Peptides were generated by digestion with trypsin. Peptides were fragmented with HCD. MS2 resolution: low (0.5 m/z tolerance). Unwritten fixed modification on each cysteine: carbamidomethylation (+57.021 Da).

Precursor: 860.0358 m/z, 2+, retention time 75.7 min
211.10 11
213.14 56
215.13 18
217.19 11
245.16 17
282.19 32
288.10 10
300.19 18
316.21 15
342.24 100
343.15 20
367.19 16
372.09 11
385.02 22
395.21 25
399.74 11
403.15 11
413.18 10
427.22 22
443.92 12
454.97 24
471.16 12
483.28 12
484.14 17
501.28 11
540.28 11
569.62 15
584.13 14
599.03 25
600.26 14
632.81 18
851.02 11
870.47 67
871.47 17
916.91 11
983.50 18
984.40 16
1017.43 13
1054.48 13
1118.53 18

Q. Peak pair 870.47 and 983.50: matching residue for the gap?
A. It works out to 113.03, which fits leucine or isoleucine (L/I) (residue mass 113.08).

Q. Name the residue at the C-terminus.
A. R = arginine.

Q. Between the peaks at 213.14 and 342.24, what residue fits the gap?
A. Observed difference: 129.10. Matching residue: glutamate (E). Residue mass: 129.04.

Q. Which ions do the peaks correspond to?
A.
213.14	b(2)
288.10	y(2)
342.24	b(3)
427.22	a(4)
632.81	y(12)(2+)
851.02	precursor-18(2+)
870.47	y(8)
871.47	y(8) 13C
983.50	y(9)
1054.48	y(10)

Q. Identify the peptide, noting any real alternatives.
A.
#1 LVEIPLAIPIIMAGIR - 99%

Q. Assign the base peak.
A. The identity of the m/z 342.24 peak is b(3): the first 3 residues (LVE), charge 1+.

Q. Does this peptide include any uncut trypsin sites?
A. Count: 0.

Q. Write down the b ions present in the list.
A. b2 and b3.